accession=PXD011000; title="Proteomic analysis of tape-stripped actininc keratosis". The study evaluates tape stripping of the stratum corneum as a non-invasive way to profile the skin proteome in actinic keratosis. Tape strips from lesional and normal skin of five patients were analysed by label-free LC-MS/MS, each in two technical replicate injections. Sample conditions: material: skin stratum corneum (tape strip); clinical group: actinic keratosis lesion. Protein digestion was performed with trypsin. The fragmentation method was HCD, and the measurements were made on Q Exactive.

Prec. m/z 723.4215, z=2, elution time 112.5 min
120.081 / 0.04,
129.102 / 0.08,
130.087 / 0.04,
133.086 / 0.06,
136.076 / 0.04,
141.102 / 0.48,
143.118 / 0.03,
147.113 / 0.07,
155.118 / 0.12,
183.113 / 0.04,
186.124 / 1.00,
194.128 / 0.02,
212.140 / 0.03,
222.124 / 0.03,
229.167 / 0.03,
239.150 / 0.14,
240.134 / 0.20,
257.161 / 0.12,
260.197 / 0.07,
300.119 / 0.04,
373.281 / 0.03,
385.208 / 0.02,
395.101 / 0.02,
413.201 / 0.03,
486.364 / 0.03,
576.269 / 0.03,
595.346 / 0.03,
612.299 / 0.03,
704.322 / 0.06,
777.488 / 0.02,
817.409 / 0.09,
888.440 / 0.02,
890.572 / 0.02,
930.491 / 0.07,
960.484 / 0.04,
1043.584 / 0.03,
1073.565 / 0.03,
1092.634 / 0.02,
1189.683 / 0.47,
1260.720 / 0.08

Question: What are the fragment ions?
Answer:
- b1, 186.12
- y10, 1189.68
- b2-NH3, 240.13
- b2-H2O, 239.15
- b2, 257.16
- y11, 1260.72
- y1-H2O, 129.10
- y1, 147.11
- y2, 260.20
- internal-PSDLYQ, 704.32
- y1-NH3, 130.09
- imm Y, 136.08
- b8, 960.48
- internal-PSD, 300.12
- y10++, 595.35
- a2, 229.17
- internal-PSDL, 413.20
- b9, 1073.57
- y4, 486.36
- y3, 373.28
- internal-PSDLY, 576.27
- y9, 1092.63
- y6, 777.49
- y7, 890.57

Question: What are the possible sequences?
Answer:
1. (+57.02)-KAPSDLYQIILK: probable

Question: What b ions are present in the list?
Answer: b1, b2, b8 and b9.

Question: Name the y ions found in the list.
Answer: y1, y2, y3, y4, y6, y7, y9, y10 and y11.

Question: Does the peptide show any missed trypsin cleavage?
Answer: 1 (after K1).